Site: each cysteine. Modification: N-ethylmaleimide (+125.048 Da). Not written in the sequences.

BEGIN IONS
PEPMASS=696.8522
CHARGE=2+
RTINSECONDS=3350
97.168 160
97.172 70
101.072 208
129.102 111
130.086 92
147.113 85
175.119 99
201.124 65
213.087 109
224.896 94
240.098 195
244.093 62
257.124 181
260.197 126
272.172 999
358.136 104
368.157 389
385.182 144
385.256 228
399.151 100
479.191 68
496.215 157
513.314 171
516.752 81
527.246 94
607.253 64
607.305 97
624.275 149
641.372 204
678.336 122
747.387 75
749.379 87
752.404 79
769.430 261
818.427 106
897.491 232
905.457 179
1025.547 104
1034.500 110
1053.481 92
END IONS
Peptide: [-17.0265]-QQQQQQQQLPR (confidence 99%)
PTMs: cyclisation to pyroglutamate on the N-terminus | Elemental formula: C57H93N21O20 | Theoretical neutral mass: 1391.6906 Da | Mass error: -0.5 ppm | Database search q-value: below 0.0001 | Observed mass: 1391.690 Da
Peak assignments: 272.172 = y2 | 368.157 = b3 | 769.430 = y6 | 897.491 = y7 | 385.256 = y3 | 101.072 = imm Q | 641.372 = y5 | 240.098 = b2 | 257.124 = QQ internal | 513.314 = y4 | 496.215 = b4 | 624.275 = b5 | 385.182 = QQQ internal | 1025.547 = y8 | 175.119 = y1 | 752.404 = y6-NH3 | 479.191 = b4-NH3 | 607.253 = b5-NH3

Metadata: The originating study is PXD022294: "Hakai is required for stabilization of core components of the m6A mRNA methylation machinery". This sample is of Drosophila melanogaster origin. Sample details: strain: S2R+; material: cells; genotype: control knockdown (lacZ dsRNA). Digestion of the proteins employed trypsin. Tandem mass spectra were obtained on Q Exactive Plus by means of HCD fragmentation.